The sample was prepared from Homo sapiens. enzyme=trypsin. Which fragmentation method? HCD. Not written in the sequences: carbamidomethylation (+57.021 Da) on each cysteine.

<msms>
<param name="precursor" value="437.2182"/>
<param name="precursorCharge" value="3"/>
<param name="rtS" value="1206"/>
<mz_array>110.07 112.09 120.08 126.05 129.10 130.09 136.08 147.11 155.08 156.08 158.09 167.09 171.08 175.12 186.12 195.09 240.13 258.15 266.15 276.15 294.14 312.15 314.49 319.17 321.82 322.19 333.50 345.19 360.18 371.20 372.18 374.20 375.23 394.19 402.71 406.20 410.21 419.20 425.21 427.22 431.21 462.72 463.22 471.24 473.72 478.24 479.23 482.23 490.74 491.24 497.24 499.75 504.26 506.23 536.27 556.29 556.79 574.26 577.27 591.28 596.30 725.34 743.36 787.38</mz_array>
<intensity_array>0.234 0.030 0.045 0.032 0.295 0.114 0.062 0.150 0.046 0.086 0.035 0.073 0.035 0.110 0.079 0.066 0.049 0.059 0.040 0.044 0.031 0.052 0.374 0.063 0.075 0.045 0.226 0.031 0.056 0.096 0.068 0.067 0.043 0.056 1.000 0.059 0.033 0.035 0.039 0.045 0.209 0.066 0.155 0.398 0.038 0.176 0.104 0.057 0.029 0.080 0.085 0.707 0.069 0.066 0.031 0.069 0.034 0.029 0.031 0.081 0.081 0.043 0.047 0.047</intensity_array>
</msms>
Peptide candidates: {"[Gln->pyro-Glu]-QSLGHGRQGSGSR": 0.99}
PTMs: cyclisation to pyroglutamate on the N-terminus
Chemical formula: C51H84N22O19
Calculated mass: 1308.6283 Da
Mass error: +3.4 ppm
Explained intensity: 65%
Backbone bonds with an ion: 10 of 12
Source protein: Hornerin (HRNR, Q86YZ3)
Taxon: Homo sapiens
Neutral mass: 1308.633 Da
Residues whose order the peaks leave open: Q1-S2, G11-S12
Ions assigned:
  110.07 H immonium
  112.09 R-17 immonium
  158.09 y1-17
  167.09 internal GH-28
  171.08 a2
  175.12 y1
  195.09 internal GH
  240.13 internal SLG-18
  258.15 internal SLG
  294.14 b3-18
  312.15 b3
  319.17 y3
  333.50 y10^3+
  360.18 b7^2+
  371.20 y11^3+
  374.20 y7^2+
  394.19 y8-17^2+
  402.71 y8^2+
  406.20 y4
  431.21 prec-18^3+
  462.72 y9-17^2+
  463.22 y5
  471.24 y9^2+
  478.24 a5
  490.74 y10-18^2+
  491.24 y10-17^2+
  499.75 y10^2+
  506.23 b5
  556.29 y11^2+
  574.26 y6-17
  591.28 y6
  787.38 y8-17